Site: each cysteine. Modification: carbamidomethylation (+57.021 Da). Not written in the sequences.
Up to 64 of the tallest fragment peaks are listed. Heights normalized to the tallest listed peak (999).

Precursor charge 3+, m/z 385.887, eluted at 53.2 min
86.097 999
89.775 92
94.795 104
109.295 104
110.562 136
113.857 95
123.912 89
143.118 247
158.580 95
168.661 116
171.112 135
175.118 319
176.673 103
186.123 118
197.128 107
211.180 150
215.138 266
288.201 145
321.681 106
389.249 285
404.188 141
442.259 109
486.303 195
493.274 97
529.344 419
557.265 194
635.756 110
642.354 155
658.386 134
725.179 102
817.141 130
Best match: GIDRDLPTLR, 99%
Modified residues: none; Chemical formula: C49H86N16O16; Monoisotopic mass: 1154.6408 Da; Bond coverage: 6 of 9; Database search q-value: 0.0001; Protein match: N-acetyltaurine hydrolase (PTER, A0A671VWX0); Species: Sparus aurata; Observed mass: 1154.639 Da; Residues whose order the peaks leave open: G1-I2, D3-D5
Explained peaks: 86.097 [immonium L/I]; 175.118 [y1]; 389.249 [y3]; 215.138 [internal TL]; 143.118 [a2]; 486.303 [y4]; 557.265 [b5]; 288.201 [y2]; 171.112 [b2]; 186.123 [y3-H2O^2]; 197.128 [internal TL-H2O]; 493.274 [y8^2]

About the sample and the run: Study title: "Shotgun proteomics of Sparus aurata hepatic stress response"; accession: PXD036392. The sample was sourced from Sparus aurata. Experimental condition: material: liver; trial: overcrowding; time: 54 days. The digestion used trypsin. Run on Q Exactive.